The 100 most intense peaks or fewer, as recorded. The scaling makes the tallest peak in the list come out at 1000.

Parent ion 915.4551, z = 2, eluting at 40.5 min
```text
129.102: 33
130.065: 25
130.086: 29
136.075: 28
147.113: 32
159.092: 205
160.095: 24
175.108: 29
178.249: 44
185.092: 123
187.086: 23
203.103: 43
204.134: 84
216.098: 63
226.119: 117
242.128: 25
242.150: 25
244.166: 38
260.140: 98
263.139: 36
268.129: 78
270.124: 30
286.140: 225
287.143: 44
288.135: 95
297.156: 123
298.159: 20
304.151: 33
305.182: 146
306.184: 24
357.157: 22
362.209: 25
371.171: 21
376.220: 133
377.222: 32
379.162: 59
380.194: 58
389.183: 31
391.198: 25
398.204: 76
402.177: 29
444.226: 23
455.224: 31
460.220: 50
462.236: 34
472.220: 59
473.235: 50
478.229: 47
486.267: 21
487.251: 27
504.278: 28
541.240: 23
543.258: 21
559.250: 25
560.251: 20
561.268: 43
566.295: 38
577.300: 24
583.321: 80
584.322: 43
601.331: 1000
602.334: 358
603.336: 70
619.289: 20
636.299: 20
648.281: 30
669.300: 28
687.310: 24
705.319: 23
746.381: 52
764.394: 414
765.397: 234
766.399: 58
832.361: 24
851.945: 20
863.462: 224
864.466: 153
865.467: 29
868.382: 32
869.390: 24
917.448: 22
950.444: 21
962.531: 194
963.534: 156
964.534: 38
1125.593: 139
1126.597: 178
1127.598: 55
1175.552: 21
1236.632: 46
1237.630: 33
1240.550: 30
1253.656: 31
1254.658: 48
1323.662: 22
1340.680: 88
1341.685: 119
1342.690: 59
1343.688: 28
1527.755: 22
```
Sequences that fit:
  TTTWSQYVVYPQATGK (0.99)
Modified residues: none
Backbone bonds with an ion: 14 of 15
Precursor neutral mass: 1828.896 Da
Matched peaks: 601.331: y6 | 764.394: y7 | 602.334: y6 iso1 | 765.397: y7 iso1 | 286.140: b3-H2O | 863.462: y8 | 159.092: W immonium | 962.531: y9 | 1126.597: y10 iso1 | 963.534: y9 iso1 | 864.466: y8 iso1 | 305.182: y3 | 1125.593: y10 | 376.220: y4 | 185.092: b2-H2O | 297.156: internal-PQA | 1341.685: y12 iso1 | 226.119: internal-PQ | 260.140: internal-TW-CO | 288.135: internal-TW | 1340.680: y12 | 204.134: y2 | 583.321: y6-H2O | 398.204: internal-PQAT | 603.336: y6 iso2 | 216.098: internal-SQ | 379.162: internal-SQY | 472.220: b4-H2O | 1342.690: y12 iso2 | 766.399: y7 iso2 | 1127.598: y10 iso2 | 746.381: y7-H2O | 460.220: internal-YPQA | 1254.658: y11 iso1 | 478.229: internal-SQYV | 1236.632: y11-NH3 | 287.143: b3-H2O iso1 | 203.103: b2 | 584.322: y6-H2O iso1 | 964.534: y9 iso2 | 263.139: internal-YV | 129.102: y1-H2O | 1237.630: y11-NH3 iso1 | 304.151: b3 | 147.113: y1 | 868.382: b7 | 377.222: y4 iso1 | 389.183: internal-TTW | 1253.656: y11 | 455.224: internal-PQATG | 270.124: internal-TW-H2O | 130.086: y1-NH3 | 865.467: y8 iso2 | 175.108: a2 | 402.177: internal-WSQ | 504.278: y5 | 1343.688: y12 iso3 | 136.075: Y immonium | 487.251: y5-NH3 | 559.250: b5-H2O | 362.209: internal-YVV | 391.198: internal-QYV | 687.310: b6-H2O | 869.390: b7 iso1 | 306.184: y3 iso1 | 160.095: W immonium iso1 | 705.319: b6 | 1323.662: y12-NH3 | 486.267: y5-H2O | 371.171: internal-TTW-H2O | 298.159: internal-PQA iso1

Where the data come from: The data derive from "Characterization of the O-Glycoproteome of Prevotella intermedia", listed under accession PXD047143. The sample under study is from Prevotella intermedia ATCC 25611 = DSM 20706. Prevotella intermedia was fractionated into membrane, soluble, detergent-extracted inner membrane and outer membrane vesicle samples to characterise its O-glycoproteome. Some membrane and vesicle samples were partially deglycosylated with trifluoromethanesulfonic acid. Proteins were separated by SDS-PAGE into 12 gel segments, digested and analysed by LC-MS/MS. Sample details: strain: ATCC 25611. Cleaved with trypsin. MS/MS acquired on Orbitrap Fusion Lumos.